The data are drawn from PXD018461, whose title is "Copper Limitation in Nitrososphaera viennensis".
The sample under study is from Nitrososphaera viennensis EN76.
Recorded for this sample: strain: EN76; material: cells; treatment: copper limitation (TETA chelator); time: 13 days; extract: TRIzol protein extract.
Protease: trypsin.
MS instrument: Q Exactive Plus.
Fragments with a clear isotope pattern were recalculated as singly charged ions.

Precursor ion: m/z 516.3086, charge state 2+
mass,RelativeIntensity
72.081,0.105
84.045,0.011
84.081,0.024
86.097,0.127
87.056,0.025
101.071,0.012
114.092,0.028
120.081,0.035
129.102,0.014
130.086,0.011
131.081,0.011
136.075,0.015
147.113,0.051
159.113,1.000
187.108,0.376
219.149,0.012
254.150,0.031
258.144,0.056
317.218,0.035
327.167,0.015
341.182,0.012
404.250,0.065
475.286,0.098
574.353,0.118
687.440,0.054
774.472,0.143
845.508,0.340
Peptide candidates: {"SVASLVASGIK": 0.99}
Chemical formula: C45H82N12O15 | Intensity explained: 93% | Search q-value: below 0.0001 | Taxon: Nitrososphaera viennensis | Observed mass: 1030.603 Da | Stretches of unproven order: S1-V2, G9-I10
Explained peaks: 147.11 -> y1, 317.22 -> y3, 404.25 -> y4, 475.29 -> y5, 574.35 -> y6, 687.44 -> y7, 774.47 -> y8, 845.51 -> y9, 187.11 -> b2, 258.14 -> b3, 129.10 -> y1-H2O, 130.09 -> y1-NH3, 327.17 -> b4-H2O, 159.11 -> a2, 72.08 -> Imm-V, 84.08 -> Imm-K-NH3, 86.10 -> Imm-L/I